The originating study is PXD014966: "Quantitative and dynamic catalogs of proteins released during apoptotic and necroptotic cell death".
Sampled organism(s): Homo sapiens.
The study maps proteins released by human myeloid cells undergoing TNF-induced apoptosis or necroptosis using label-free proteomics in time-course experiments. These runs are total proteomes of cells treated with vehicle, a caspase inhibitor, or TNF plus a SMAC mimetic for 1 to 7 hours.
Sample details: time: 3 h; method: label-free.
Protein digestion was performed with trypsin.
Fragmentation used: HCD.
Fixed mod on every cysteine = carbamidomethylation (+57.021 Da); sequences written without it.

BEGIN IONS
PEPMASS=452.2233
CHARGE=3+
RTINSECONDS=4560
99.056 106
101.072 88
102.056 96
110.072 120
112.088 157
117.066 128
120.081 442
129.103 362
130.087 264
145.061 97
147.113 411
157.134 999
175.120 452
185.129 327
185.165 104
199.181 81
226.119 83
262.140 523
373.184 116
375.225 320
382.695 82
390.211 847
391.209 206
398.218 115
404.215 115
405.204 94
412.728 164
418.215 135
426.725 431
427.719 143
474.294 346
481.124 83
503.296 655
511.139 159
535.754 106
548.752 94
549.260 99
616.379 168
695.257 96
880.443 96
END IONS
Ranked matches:
- ALTSEIALLQSR with an iron(III) ion in place of three protons (+52.911 Da) (unlocalised)	40%
- something else	60%
Annotation:
101.072,Imm-Q
112.088,Imm-R-NH3
157.134,a2
175.120,y1
185.129,b2
373.184,y3-NH3
390.211,y3
503.296,y4
616.379,y5